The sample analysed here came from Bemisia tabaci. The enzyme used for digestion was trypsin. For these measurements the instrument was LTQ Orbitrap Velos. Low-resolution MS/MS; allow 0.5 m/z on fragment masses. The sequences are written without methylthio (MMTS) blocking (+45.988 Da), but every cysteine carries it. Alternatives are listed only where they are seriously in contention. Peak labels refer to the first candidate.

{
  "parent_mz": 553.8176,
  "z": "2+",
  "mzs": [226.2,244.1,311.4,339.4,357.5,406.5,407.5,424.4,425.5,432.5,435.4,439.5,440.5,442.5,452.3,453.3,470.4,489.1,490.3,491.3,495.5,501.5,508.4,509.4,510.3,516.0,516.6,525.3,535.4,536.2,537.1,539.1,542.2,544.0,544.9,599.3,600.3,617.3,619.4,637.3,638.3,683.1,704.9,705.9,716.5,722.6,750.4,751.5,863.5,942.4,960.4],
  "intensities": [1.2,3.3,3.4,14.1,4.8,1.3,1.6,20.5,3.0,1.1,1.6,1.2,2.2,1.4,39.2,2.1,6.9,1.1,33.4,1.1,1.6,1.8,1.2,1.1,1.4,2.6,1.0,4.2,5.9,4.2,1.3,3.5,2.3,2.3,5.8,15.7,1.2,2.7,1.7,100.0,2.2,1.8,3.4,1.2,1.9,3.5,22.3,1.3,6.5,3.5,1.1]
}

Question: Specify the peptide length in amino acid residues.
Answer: Residue count: 9.

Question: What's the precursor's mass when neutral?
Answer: It is 1105.621 Da, since (m/z − 1.00728) × 2 gives that value.

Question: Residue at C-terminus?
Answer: K, lysine.

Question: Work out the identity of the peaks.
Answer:
490.3,y4
637.3,y5
750.4,y6
863.5,y7
244.1,b2
470.4,b4
617.3,b5
452.3,b4-H2O
599.3,b5-H2O
544.9,precursor-H2O++
491.3,y4 isotope
638.3,y5 isotope
751.5,y6 isotope

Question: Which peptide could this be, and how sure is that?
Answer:
#1 ENLIFPFVK - high

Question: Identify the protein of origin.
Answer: Isocitrate dehydrogenase [NADP] (BEMITA_LOCUS7222, A0A9P0F4Z7), residues 63 to 71.